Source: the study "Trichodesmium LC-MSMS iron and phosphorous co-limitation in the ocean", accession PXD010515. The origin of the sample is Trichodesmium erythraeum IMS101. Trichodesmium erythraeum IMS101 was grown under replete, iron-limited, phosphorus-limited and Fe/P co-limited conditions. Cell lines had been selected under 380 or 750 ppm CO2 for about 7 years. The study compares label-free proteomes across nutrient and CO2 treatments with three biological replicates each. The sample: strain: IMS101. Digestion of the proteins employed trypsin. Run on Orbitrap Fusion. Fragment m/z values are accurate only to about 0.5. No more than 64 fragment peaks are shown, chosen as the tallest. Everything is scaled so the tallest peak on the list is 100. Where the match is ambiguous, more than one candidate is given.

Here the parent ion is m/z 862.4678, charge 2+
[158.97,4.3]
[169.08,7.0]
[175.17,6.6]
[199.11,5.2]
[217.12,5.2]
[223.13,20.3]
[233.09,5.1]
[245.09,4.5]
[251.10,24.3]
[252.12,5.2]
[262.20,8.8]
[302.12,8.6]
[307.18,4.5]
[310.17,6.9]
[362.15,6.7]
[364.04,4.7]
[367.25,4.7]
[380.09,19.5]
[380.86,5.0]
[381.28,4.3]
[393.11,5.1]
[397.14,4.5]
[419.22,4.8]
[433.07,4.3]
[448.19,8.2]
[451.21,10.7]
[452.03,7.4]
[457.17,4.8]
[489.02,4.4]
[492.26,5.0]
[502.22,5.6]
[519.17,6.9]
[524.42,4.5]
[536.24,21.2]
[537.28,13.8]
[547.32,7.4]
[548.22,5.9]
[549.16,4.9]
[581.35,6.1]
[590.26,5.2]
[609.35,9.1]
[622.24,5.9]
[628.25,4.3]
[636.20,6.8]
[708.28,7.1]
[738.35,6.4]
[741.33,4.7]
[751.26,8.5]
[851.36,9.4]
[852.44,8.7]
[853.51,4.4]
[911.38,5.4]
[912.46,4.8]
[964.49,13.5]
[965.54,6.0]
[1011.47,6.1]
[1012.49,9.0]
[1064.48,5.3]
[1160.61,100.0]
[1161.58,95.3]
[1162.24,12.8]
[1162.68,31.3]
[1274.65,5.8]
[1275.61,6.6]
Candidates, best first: {"SYEALPVIISDFLTR": "99%"}
PTMs: none
Elemental formula: C80H126N18O24
Mass error: +1.0 ppm
Explained intensity: 38%
Bond coverage: 9 of 14
Taxon: Trichodesmium erythraeum
Marked peaks: 175.17 is y1; 536.24 is y4; 738.35 is y6; 851.36 is y7; 964.49 is y8; 1160.61 is y10; 251.10 is b2; 380.09 is b3; 451.21 is b4; 519.17 is y4-NH3; 233.09 is b2-H2O; 362.15 is b3-H2O; 433.07 is b4-H2O; 223.13 is a2; 965.54 is y8 isotope